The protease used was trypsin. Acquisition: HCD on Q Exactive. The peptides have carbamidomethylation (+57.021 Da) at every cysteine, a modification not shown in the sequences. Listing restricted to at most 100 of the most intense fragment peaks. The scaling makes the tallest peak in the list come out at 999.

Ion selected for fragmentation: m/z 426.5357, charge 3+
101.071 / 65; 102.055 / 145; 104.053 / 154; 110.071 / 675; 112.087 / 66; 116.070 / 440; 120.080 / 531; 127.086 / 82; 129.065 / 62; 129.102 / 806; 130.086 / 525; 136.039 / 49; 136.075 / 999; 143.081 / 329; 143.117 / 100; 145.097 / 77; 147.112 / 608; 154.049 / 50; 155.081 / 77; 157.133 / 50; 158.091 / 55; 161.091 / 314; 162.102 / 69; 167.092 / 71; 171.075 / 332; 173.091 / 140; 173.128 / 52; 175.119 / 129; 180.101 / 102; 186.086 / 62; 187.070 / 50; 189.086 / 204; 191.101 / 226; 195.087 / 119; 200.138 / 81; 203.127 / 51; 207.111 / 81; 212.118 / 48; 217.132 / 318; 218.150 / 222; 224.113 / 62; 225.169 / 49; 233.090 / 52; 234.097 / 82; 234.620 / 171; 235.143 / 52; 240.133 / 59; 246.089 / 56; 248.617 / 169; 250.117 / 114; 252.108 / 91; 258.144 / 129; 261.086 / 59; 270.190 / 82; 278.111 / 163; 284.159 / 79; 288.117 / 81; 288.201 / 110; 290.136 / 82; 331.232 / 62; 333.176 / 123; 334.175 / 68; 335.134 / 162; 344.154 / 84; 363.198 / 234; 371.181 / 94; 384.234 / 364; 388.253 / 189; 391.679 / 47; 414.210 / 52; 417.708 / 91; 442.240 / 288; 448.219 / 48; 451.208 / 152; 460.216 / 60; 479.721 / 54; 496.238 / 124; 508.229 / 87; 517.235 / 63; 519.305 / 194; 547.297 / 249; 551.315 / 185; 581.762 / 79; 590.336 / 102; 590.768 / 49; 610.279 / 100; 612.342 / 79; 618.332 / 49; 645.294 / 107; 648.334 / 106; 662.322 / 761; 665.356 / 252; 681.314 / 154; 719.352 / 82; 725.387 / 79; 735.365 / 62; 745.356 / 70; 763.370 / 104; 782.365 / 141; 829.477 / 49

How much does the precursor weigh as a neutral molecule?
1276.585 Da = 3 × (m/z − 1.00728).

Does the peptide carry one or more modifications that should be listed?
None.

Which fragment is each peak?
{"y1 +K": 147.112, "y3 +GE": 333.176, "y3 2+": 167.092, "y4 +Y": 496.238, "y5 +N": 610.279, "y6 +A": 681.314, "y8 2+ +HT": 460.216, "y10 2+ +GG": 517.235, "y11 2+ +F": 590.768, "b5 2+": 248.617, "b8 +TAN": 782.365, "b8 2+": 391.679, "y1-H2O": 129.102, "y1-NH3": 130.086, "y2-H2O": 258.144, "y8-H2O 2+": 451.208, "y9-H2O 2+": 479.721, "y10-H2O 2+": 508.229, "y11-H2O 2+": 581.762, "b6-H2O 2+": 290.136, "a2": 217.132, "int. GGH": 252.108, "int. NYG": 335.134, "immonium E": 102.055, "immonium H": 110.071, "immonium F": 120.080, "immonium Y": 136.075}

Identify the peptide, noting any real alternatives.
PFGGHTANYGEK - secure, 99%

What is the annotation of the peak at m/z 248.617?
m/z 248.617 is b5 2+: the first 5 residues (PFGGH), charge 2+.

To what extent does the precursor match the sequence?
m/z (calc) = 426.5352; error = +1.3 ppm.